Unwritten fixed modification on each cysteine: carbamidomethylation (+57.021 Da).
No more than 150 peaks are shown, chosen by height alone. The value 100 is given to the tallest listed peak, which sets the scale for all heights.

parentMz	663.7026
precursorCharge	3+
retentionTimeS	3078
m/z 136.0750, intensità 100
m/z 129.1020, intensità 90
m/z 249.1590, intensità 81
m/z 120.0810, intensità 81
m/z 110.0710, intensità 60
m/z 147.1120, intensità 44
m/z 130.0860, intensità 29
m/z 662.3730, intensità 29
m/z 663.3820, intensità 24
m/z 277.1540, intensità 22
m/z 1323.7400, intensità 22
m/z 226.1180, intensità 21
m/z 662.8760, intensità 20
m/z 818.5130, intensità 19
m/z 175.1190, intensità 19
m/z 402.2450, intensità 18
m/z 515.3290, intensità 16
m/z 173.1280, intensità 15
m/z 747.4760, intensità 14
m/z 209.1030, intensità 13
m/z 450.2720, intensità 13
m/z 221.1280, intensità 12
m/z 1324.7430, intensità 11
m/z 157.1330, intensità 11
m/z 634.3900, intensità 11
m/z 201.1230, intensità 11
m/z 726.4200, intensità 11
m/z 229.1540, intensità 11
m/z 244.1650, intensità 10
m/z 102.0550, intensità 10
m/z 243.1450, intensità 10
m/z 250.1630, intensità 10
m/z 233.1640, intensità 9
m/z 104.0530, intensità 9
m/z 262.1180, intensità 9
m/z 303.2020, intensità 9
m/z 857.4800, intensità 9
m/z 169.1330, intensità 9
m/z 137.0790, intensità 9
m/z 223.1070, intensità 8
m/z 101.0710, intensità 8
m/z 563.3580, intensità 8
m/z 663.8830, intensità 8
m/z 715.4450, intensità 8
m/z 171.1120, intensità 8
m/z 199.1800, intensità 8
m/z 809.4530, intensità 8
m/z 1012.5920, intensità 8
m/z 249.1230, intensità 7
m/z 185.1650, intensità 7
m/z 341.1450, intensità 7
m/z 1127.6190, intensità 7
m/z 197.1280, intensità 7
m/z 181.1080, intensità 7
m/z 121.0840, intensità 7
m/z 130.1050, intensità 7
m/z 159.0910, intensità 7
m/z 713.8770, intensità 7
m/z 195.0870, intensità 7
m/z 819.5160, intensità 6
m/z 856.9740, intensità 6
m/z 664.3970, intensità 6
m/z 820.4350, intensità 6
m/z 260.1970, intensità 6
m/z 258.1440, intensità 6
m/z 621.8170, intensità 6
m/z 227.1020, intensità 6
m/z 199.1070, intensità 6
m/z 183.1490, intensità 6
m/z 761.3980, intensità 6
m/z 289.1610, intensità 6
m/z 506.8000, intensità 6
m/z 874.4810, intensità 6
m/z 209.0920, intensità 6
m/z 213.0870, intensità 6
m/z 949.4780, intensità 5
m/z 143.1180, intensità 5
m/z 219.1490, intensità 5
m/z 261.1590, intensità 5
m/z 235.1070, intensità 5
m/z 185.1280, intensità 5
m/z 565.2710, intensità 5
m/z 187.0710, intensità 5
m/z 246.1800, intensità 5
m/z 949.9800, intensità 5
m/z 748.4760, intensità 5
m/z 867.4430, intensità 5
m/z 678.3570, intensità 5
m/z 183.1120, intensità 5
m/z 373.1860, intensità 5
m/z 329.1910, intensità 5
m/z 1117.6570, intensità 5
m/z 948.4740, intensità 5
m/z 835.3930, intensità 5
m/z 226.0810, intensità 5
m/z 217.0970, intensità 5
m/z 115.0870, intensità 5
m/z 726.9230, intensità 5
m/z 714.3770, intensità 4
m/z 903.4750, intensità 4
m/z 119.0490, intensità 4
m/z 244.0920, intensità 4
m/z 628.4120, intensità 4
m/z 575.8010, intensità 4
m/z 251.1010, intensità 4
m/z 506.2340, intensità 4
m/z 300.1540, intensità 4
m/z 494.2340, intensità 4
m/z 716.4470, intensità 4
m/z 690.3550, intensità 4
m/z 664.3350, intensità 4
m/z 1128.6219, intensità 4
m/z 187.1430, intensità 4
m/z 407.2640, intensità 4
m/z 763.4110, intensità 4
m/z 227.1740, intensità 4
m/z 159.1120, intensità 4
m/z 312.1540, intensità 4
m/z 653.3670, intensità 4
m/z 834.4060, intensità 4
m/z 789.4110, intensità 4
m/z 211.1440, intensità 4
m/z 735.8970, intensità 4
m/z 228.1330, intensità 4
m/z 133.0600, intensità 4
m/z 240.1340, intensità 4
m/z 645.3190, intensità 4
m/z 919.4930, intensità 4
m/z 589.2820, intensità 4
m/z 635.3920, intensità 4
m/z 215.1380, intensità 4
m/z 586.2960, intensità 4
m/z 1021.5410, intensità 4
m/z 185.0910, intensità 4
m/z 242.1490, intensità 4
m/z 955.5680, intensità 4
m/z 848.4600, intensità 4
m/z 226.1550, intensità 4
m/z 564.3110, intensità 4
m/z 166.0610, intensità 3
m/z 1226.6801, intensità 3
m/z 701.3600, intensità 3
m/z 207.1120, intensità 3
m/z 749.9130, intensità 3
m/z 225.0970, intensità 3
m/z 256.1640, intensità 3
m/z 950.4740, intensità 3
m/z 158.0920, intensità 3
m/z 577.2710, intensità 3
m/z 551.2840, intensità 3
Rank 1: YIFNKPVDGHALAIFGVK
Match probability: 99%
PTMs: none; Formula: C96H145N23O23; Calculated monoisotopic mass: 1988.0884 Da; Precursor mass error: -1.2 ppm; Bond coverage: 15 of 17; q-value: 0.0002; Observed mass: 1988.086 Da; Order taken from the database: Y1-I2, F3-N4
Fragment matches: 110.0710 Imm-H, 120.0810 Imm-F, 121.0840 Imm-F isotope, 129.1020 y1-H2O, 130.0860 y1-NH3, 130.1050 y1-H2O isotope, 136.0750 Imm-Y, 137.0790 Imm-Y isotope, 147.1120 y1, 157.1330 int AL-CO, 169.1330 int PV-CO, 181.1080 int HA-CO, 185.1280 int AL, 195.0870 int GH, 197.1280 int PV, 209.1030 int HA, 226.1550 int KP, 229.1540 y2-NH3, 233.1640 int IF-CO, 243.1450 int NK, 246.1800 y2, 249.1590 a2, 250.1630 a2 isotope, 256.1640 int ALA, 261.1590 int IF, 262.1180 int FN, 277.1540 b2, 303.2020 y3, 312.1540 int PVD, 450.2720 y4, 506.2340 int PVDGH, 506.8000 y10²⁺, 563.3580 y5, 564.3110 y11²⁺, 577.2710 int PVDGHA, 586.2960 b10²⁺, 621.8170 b11²⁺, 634.3900 y6, 635.3920 y6 isotope, 653.3670 y13-H2O²⁺, 678.3570 b12²⁺, 713.8770 b13²⁺, 714.3770 b13²⁺ isotope, 726.4200 y14²⁺, 726.9230 y14²⁺ isotope, 747.4760 y7, 748.4760 y7 isotope, 763.4110 b6, 818.5130 y8, 819.5160 y8 isotope, 848.4600 y16-NH3²⁺, 856.9740 y16²⁺, 857.4800 y16²⁺ isotope, 955.5680 y9, 1012.5920 y10, 1127.6190 y11, 1128.6219 y11 isotope, 1226.6801 y12, 1323.7400 y13, 1324.7430 y13 isotope

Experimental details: Proteins were proteolysed with trypsin. Acquisition instrument: Q Exactive HF-X.